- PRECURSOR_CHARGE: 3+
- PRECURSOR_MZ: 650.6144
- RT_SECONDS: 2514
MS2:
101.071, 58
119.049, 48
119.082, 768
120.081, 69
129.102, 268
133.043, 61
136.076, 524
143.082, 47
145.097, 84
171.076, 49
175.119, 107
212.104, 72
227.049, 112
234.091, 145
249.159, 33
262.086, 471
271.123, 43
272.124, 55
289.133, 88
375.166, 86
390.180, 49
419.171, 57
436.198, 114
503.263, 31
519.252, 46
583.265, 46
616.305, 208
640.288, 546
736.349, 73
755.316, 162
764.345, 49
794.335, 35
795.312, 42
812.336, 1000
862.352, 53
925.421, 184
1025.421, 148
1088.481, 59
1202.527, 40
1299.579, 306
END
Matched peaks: y1 +R 175.119; y3 +TC[Carbamidomethyl] 436.198; y4 +F 583.265; y5 +G 640.288; y6 +D 755.316; y7 +G 812.336; y8 +I 925.421; y9 +Y 1088.481; y10 +N 1202.527; y11 +P 1299.579; b2 +TC[Carbamidomethyl] 262.086; b7 862.352; b8 +Y 1025.421; y3-NH3 419.171; y7-NH3 795.312; a2 234.091; PN internal 212.104; C[Carbamidomethyl]K internal 289.133; PNY internal 375.166; TC[Carbamidomethyl]K internal 390.180; KPNY internal 503.263; immonium F 120.081; immonium C(cam) 133.043; immonium Y 136.076
Assignment: TC[Carbamidomethyl]TC[Carbamidomethyl]KPNYIGDGFTC[Carbamidomethyl]R
Chance of being right: 0.99
PTMs: carbamidomethylation on C2, carbamidomethylation on C4 and carbamidomethylation on C15
Formula: C80H124N24O27S3
Calculated mass: 1948.8230 Da
Mass error: -0.8 ppm
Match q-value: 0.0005
From protein: Stabilin-2 (STAB2, Q8WWQ8)
Location: 1581-1596
Neutral mass: 1948.821 Da

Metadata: The sample was taken from Homo sapiens. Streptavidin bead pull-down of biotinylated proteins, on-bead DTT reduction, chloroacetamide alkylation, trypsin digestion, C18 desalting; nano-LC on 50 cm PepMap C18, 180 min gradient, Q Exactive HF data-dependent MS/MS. Experimental condition: material: cultured cells incubated with human plasma; treatment: human plasma and biotin (TurboID proximity labeling); extract: streptavidin pull-down of biotinylated proteins. The proteins were cleaved with trypsin. Precursor fragmentation: HCD.